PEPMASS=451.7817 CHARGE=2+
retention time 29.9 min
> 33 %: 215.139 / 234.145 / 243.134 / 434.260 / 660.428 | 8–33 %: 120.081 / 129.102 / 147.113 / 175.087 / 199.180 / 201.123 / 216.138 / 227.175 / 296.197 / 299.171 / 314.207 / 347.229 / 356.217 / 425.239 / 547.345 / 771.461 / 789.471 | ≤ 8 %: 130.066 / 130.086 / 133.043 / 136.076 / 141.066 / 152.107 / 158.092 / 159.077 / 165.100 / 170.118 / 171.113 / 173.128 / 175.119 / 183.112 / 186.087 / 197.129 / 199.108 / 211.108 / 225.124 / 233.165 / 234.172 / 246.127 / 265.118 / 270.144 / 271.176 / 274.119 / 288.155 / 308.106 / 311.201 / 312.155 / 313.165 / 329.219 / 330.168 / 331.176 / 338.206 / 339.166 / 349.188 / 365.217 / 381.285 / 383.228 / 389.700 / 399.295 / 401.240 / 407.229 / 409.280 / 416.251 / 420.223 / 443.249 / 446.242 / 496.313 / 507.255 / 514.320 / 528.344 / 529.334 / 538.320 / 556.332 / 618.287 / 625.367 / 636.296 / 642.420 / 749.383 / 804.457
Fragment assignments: {"y1 +K": 147.113, "y2 +S": 234.145, "y3 +L": 347.229, "y4 +S": 434.260, "y5 +L": 547.345, "y6 +L": 660.428, "y7 +E": 789.471, "b2 +LE": 243.134, "b3 +L": 356.217, "b5 +LS": 556.332, "y1-18": 129.102, "y1-17": 130.086, "y3-18": 329.219, "y4-18": 416.251, "y5-18": 529.334, "y6-18": 642.420, "y7-18": 771.461, "b2-18": 225.124, "b3-18": 338.206, "b5-18": 538.320, "a2": 215.139, "int(LS-28)": 173.128, "int(LS-18)": 183.112, "int(LL-28)": 199.180, "int(LS)": 201.123, "int(LL)": 227.175, "int(SLS-18)": 270.144, "int(SLS)": 288.155, "int(LLS-18)": 296.197, "int(LLS)": 314.207, "int(LSLS)": 401.240, "int(ELLS)": 443.249}
Call: LELLSLSK
Confidence: 0.99
Modified residues: none; Elemental formula: C41H75N9O13; Calculated monoisotopic mass: 901.5484 Da; Share of listed intensity explained: 79%; Order taken from the database: none

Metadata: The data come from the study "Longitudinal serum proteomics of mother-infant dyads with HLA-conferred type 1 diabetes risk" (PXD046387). Sample species: Homo sapiens. Sample details: material: cord blood serum; clinical group: HLA-conferred type 1 diabetes risk; time: birth. Digestion protease: trypsin. Peptides were fragmented with HCD and the spectra were recorded on Q Exactive HF.